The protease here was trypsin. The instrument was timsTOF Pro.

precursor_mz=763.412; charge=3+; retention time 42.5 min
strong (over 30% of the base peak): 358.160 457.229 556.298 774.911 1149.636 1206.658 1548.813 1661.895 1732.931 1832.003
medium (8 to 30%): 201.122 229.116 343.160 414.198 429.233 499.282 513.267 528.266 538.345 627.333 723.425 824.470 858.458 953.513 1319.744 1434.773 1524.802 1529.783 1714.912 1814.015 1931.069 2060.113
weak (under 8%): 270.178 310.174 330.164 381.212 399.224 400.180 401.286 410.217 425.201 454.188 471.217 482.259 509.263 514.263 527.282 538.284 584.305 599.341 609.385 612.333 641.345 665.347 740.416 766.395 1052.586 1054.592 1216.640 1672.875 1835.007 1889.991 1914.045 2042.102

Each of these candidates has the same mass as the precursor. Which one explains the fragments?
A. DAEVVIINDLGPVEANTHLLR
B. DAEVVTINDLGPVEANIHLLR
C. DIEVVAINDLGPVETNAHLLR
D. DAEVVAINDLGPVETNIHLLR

C fits best. Matched b and y ions by option: 14 for A, 2 for B, 24 for C and 2 for D.

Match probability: 99%
Assigned peaks: b3 (358.160), y11 (1206.658), y16 (1732.931), y17 (1832.003), y10 (1149.636), b4 (457.229), y14 (1548.813), y15 (1661.895), b5 (556.298), y14 2+ (774.911), y19 (2060.113), b6 (627.333), y12 (1319.744), b2 (229.116), y7 (824.470), y18 (1931.069), y8 (953.513), internal-IND (343.160), internal-AIND (414.198), y13 (1434.773), y4 (538.345), y6 (723.425), a2 (201.122), a4 (429.233), y16-H2O (1714.912), y16-NH3 2+ (858.458), y19-H2O (2042.102), internal-NDLG (400.180), y9 (1052.586), b7 (740.416), y3 (401.286), y5 (609.385), b5-H2O (538.284), a3 (330.164), y14-NH3 2+ (766.395), internal-EVVA (399.224), y18-NH3 (1914.045), a6 (599.341)